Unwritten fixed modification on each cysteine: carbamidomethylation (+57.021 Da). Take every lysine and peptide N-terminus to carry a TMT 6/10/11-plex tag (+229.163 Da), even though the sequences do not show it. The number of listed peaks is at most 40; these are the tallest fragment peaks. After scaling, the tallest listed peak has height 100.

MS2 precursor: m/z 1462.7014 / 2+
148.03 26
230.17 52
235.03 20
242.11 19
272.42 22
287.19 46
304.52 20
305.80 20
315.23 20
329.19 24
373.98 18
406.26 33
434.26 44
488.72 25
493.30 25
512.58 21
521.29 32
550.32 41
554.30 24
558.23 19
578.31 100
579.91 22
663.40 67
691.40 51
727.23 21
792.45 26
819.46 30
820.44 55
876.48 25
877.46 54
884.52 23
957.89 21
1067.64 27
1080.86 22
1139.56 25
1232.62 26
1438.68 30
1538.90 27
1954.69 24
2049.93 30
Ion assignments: b4 = 578.31 | a5 = 663.40 | intact tag = 230.17 | b5 = 691.40 | b1 = 287.19 | b2 = 434.26 | a4 = 550.32 | a2 = 406.26 | b3 = 521.29 | b6 = 819.46 | a3 = 493.30 | b7 = 876.48 | y6 = 554.30 | y3 = 329.19 | int. GPS = 242.11
Possible identities:
* GFSGLQGPP[+15.9949]GSP[+15.9949]GSP[+15.9949]GEQGPSGASGPAGPR | speculative, 25%

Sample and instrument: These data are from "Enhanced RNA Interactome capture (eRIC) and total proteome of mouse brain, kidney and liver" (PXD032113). Sample organism: Mus musculus. Recorded for this sample: strain: C57BL/6J; genotype: wild type. enzyme=trypsin. Spectra from Orbitrap Fusion Lumos.